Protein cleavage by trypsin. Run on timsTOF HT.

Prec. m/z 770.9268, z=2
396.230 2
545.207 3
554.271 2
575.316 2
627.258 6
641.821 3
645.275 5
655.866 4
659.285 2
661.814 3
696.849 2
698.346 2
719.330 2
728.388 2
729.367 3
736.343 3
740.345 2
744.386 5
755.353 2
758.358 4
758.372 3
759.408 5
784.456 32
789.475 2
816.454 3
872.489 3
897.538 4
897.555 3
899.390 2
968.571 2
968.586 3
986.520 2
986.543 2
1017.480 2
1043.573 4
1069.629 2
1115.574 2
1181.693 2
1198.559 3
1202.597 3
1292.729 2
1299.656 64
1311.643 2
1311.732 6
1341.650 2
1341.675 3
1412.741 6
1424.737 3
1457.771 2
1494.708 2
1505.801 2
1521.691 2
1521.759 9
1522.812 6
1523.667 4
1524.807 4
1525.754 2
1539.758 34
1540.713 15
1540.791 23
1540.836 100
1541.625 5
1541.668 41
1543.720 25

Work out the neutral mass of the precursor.
Evaluating 2 × (m/z − 1.00728) gives 1539.839 Da.

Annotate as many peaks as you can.
641.821 (y11-NH3^2), 698.346 (y12-NH3^2), 759.408 (y6), 872.489 (y7), 986.520 (y8), 1115.574 (y9), 1202.597 (y10), 1299.656 (y11), 1412.741 (y12), 1540.836 (precursor)

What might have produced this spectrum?
KIPSENIDQDIIR
ID confidence: high
Could also be: n/a

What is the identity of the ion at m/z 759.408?
For m/z 759.408, the assignment is y6: the last 6 residues (DQDIIR), charge 1+.